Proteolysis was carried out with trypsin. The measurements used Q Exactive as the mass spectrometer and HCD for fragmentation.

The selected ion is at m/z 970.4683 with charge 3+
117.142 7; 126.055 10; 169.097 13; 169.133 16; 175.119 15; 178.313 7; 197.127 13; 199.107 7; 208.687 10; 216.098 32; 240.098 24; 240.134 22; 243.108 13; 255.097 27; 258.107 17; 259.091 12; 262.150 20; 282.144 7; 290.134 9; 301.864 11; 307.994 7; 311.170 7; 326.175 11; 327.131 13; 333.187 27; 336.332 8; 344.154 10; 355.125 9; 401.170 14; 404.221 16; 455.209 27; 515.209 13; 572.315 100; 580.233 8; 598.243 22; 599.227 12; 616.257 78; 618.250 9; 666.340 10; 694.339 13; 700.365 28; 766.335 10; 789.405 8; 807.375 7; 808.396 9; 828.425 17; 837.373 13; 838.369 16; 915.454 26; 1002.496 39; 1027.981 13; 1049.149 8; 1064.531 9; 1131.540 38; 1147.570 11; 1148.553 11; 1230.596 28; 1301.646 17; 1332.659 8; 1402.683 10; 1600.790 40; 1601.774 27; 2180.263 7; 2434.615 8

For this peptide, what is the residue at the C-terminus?
That is arginine (R).

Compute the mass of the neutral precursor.
2908.383 Da, i.e. (m/z − 1.00728) × 3.

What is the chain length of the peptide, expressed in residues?
28 residues long.

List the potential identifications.
[Acetyl]-TEQNTPAAPVEEPTTAVESSQQPAAASR (high, 99%)

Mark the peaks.
175.119 y1; 262.150 y2; 333.187 y3; 404.221 y4; 572.315 y6; 700.365 y7; 828.425 y8; 915.454 y9; 1002.496 y10; 1131.540 y11; 1230.596 y12; 1301.646 y13; 1402.683 y14; 1600.790 y16; 1147.570 y23++; 401.170 b3; 515.209 b4; 616.257 b5; 255.097 b2-H2O; 598.243 b5-H2O; 599.227 b5-NH3; 766.335 b7-H2O; 837.373 b8-H2O; 838.369 b8-NH3; 169.097 int PA; 169.133 int PV-CO; 197.127 int PV; 199.107 int TP; 216.098 int NT; 240.098 int EQ-H2O; 240.134 int PAA; 243.108 int QN; 258.107 int EQ; 259.091 int EE; 311.170 int PAAA; 344.154 int QNT; 455.209 int PVEE

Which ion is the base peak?
The peak at m/z 572.315 comes from y6, that is, the last 6 residues (PAAASR), charge 1+.